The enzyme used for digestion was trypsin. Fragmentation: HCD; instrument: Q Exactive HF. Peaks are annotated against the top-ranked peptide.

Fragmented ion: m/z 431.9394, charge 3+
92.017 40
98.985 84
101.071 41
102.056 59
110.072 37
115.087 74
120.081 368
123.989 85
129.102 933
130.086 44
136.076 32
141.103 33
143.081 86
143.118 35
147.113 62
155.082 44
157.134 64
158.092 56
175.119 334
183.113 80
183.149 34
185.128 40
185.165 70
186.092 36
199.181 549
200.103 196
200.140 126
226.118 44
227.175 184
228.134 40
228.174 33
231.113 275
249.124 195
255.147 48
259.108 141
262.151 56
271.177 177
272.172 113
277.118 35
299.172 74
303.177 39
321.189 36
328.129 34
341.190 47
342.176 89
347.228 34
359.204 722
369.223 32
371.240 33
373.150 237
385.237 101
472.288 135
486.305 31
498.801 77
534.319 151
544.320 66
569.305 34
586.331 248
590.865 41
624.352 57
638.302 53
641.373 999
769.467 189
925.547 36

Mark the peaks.
m/z 641.373: y7
m/z 199.181: a2
m/z 175.119: y1
m/z 200.103: internal AAG
m/z 769.467: y8
m/z 227.175: b2
m/z 534.319: y12^2+
m/z 385.237: y8^2+
m/z 498.801: y11^2+
m/z 299.172: internal AAGV
m/z 544.320: y6
m/z 158.092: y1-NH3
m/z 226.118: internal PAG
m/z 590.865: y13^2+
m/z 228.134: internal AGV
m/z 303.177: y3
m/z 321.189: y7^2+

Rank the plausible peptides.
* LLAAGVKPAGLGAR (0.99)